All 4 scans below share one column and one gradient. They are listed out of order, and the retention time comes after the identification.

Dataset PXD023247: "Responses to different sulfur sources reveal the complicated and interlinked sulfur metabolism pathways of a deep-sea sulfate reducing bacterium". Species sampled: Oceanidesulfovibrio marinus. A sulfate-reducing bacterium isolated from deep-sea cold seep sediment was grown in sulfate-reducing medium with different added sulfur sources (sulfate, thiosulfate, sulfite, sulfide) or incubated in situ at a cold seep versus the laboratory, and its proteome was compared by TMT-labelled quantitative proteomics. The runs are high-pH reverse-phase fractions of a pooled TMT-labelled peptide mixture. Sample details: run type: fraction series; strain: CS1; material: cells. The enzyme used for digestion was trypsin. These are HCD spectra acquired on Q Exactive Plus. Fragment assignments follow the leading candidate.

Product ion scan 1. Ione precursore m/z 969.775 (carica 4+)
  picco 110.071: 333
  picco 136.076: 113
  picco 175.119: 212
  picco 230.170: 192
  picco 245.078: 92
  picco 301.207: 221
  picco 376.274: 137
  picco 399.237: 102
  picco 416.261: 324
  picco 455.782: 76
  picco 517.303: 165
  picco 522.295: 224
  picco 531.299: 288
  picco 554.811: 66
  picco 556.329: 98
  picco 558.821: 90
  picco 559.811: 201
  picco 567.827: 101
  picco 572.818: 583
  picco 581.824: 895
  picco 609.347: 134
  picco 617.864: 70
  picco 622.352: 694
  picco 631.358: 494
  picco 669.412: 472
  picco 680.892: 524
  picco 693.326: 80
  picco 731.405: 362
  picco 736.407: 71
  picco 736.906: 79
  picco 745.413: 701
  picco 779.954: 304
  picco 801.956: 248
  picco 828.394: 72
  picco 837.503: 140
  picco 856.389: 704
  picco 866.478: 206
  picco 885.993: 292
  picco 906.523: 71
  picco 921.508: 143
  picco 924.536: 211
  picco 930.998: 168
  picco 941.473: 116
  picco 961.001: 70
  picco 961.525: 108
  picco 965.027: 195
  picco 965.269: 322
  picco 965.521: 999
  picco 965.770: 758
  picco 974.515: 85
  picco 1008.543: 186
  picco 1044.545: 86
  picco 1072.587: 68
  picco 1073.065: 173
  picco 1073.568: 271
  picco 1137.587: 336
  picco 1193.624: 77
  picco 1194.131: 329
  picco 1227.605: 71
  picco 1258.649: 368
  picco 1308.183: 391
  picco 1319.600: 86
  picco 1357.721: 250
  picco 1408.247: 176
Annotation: y1 +R = 175.119 | y3 +QL = 416.261 | y6 +SID = 731.405 | y11(2+) = 779.954 | y13(2+) +PD = 885.993 | y14(2+) +A = 921.508 | y15(2+) +S = 965.027 | y16(2+) +S = 1008.543 | y17(2+) +E = 1073.065 | y18(2+) +E = 1137.587 | y19(2+) +I = 1194.131 | y20(2+) +E = 1258.649 | y21(2+) +V = 1308.183 | y22(2+) +V = 1357.721 | y23(2+) +T = 1408.247 | b1 +[TMT6plex]-A = 301.207 | b4 +PSA = 556.329 | b5 +L = 669.412 | b7 +PA = 837.503 | b8 +S = 924.536 | b10(2+) +HT = 581.824 | b11(2+) +V = 631.358 | b12(2+) +V = 680.892 | b13(2+) +E = 745.413 | b14(2+) +I = 801.956 | b15(2+) +E = 866.478 | b16(2+) +E = 930.998 | b17(2+) +S = 974.515 | y3-NH3 = 399.237 | b8-H2O = 906.523 | b9-H2O(2+) = 522.295 | b10-H2O(2+) = 572.818 | b11-H2O(2+) = 622.352 | b13-H2O(2+) = 736.407 | b19-H2O(2+) = 1044.545 | precursor-H2O(4+) = 965.269 | precursor-NH3(4+) = 965.521 | Imm-H = 110.071 | cleaved tag = 230.170 | b13-H2O(2+) isotope = 736.906 | precursor-NH3(4+) isotope = 965.770 | y17(2+) isotope = 1073.568
Likeliest peptide: [TMT6plex]-APSALPASHTVVEIEESSAPDK[TMT6plex]ELLDSIDQLR
Confidence: 0.99
RT (min): 51.3

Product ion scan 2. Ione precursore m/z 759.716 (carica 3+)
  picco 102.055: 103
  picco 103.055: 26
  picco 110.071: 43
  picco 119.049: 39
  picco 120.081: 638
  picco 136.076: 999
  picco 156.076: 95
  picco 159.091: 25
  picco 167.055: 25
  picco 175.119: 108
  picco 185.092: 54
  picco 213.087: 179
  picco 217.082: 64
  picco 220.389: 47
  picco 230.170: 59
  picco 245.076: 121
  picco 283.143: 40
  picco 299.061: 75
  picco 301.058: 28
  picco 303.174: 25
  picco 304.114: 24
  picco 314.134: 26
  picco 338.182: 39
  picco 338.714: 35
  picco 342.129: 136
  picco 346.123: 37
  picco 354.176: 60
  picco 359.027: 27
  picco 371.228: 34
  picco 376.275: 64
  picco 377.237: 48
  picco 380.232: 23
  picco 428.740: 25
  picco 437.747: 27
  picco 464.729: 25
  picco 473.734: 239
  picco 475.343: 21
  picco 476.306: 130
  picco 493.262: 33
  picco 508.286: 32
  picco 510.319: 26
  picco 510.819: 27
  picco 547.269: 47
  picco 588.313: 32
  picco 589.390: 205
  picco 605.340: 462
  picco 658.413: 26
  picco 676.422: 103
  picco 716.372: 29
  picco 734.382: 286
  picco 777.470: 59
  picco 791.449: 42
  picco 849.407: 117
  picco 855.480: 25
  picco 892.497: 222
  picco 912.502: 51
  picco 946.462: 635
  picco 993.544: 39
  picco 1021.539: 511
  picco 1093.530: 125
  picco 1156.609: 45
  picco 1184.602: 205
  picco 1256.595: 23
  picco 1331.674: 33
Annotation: y1 +R = 175.119 | y2 +Y = 338.182 | y4 +GL = 508.286 | y5 +P = 605.340 | y5(2+) = 303.174 | y6 +E = 734.382 | y7 +D = 849.407 | y8 +P = 946.462 | y8(2+) = 473.734 | y9 +F = 1093.530 | y9(2+) = 547.269 | y10 +Y = 1256.595 | b1 +[TMT6plex]-F = 377.237 | b2 +V = 476.306 | b3 +L = 589.390 | b4 +S = 676.422 | b5 +T = 777.470 | b6 +D = 892.497 | b7 +E = 1021.539 | b8 +Y = 1184.602 | b9 +F = 1331.674 | y5-NH3 = 588.313 | y6-H2O = 716.372 | y8-H2O(2+) = 464.729 | b4-H2O = 658.413 | a7 = 993.544 | a8 = 1156.609 | internal PD-CO = 185.092 | internal PD = 213.087 | internal TD = 217.082 | internal DE = 245.076 | internal STD = 304.114 | internal PDE = 342.129 | internal TDE = 346.123 | Imm-E = 102.055 | Imm-F = 120.081 | Imm-Y = 136.076 | cleaved tag = 230.170
Likeliest peptide: [TMT6plex]-FVLSTDEYFPDEPGLYR
Confidence: 0.99
RT (min): 52.9

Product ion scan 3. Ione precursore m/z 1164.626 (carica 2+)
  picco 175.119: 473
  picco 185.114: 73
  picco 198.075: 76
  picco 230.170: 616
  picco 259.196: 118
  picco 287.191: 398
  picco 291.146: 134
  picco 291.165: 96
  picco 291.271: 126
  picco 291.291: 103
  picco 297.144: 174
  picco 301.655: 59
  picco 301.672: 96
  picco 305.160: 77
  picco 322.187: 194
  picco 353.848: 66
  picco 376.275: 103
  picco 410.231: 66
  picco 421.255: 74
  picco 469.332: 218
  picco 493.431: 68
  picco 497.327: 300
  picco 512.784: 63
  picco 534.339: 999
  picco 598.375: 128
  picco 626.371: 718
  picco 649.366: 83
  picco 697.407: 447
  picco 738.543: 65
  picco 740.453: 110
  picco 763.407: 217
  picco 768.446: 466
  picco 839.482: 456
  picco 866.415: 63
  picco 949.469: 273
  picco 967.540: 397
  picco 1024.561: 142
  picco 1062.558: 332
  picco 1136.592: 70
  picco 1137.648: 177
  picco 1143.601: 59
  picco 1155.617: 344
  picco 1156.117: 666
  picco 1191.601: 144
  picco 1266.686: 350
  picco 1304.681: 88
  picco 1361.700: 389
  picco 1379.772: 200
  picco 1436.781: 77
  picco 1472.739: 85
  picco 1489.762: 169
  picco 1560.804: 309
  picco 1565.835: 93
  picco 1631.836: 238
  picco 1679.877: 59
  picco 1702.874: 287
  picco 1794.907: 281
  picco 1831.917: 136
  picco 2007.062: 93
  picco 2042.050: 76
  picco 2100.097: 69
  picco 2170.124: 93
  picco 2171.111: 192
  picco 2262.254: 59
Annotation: y1 +R = 175.119 | y2 +F = 322.187 | y3 +V = 421.255 | y4 +L = 534.339 | y5 +D = 649.366 | y6 +N = 763.407 | y8 +GE = 949.469 | y9 +L = 1062.558 | y10 +E = 1191.601 | y11 +L = 1304.681 | y12 +G = 1361.700 | y13 +Q = 1489.762 | y14 +A = 1560.804 | y15 +A = 1631.836 | y16 +A = 1702.874 | y17 +E = 1831.917 | y19 +PI = 2042.050 | b1 +[TMT6plex]-G = 287.191 | b3 +PI = 497.327 | b4 +E = 626.371 | b5 +A = 697.407 | b6 +A = 768.446 | b7 +A = 839.482 | b8 +Q = 967.540 | b9 +G = 1024.561 | b10 +L = 1137.648 | b11 +E = 1266.686 | b12 +L = 1379.772 | b13 +G = 1436.781 | b14 +E = 1565.835 | b15 +N = 1679.877 | b16 +D = 1794.907 | b18 +LV = 2007.062 | y2-NH3 = 305.160 | y13-NH3 = 1472.739 | a1 = 259.196 | a3 = 469.332 | a4 = 598.375 | a6 = 740.453 | precursor-H2O(2+) = 1155.617 | precursor-NH3(2+) = 1156.117 | cleaved tag = 230.170
Likeliest peptide: [TMT6plex]-GPIEAAAQGLELGENDLVFR
Confidence: 0.99
RT (min): 55.1

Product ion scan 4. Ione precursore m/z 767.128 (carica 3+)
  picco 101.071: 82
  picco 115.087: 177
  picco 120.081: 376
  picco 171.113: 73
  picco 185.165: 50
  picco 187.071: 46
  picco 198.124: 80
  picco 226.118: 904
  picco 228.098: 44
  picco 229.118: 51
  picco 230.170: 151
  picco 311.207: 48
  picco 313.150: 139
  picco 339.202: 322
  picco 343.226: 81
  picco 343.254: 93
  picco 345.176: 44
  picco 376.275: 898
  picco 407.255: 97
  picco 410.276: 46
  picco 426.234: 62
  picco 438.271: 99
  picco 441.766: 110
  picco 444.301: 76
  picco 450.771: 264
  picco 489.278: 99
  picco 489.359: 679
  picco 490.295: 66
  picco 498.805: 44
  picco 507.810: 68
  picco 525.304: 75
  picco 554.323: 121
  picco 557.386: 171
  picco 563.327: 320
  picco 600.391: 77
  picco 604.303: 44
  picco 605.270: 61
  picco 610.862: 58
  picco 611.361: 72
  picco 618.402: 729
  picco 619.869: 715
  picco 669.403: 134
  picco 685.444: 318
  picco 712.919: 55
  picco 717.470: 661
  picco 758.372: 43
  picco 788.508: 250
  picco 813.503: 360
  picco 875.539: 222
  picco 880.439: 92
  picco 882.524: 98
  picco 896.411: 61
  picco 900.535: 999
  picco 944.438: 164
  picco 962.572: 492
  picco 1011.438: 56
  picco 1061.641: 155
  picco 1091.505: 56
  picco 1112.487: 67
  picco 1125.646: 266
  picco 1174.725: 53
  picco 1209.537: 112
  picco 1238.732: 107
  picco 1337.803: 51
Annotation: y1 +K[TMT6plex] = 376.275 | y2 +I = 489.359 | y3 +E = 618.402 | y4 +V = 717.470 | y5 +A = 788.508 | y6 +S = 875.539 | y6(2+) = 438.271 | y7 +S = 962.572 | y8 +V = 1061.641 | y9 +L = 1174.725 | b1 +[TMT6plex]-L = 343.254 | b2 +T = 444.301 | b3 +L = 557.386 | b4 +Q = 685.444 | b5 +Q = 813.503 | b6 +S = 900.535 | b8 +PQ = 1125.646 | b9 +L = 1238.732 | b10 +V = 1337.803 | y3-H2O = 600.391 | b6-H2O = 882.524 | internal AV = 171.113 | internal PQ-CO = 198.124 | internal PQ = 226.118 | internal VE = 229.118 | internal QSP = 313.150 | internal PQL = 339.202 | internal VSSA = 345.176 | internal SPQL = 426.234 | internal PQLVS = 525.304 | Imm-Q = 101.071 | cleaved tag = 230.170
Likeliest peptide: [TMT6plex]-LTLQQSPQLVSSAVEIK[TMT6plex]
Confidence: 0.99
RT (min): 48.8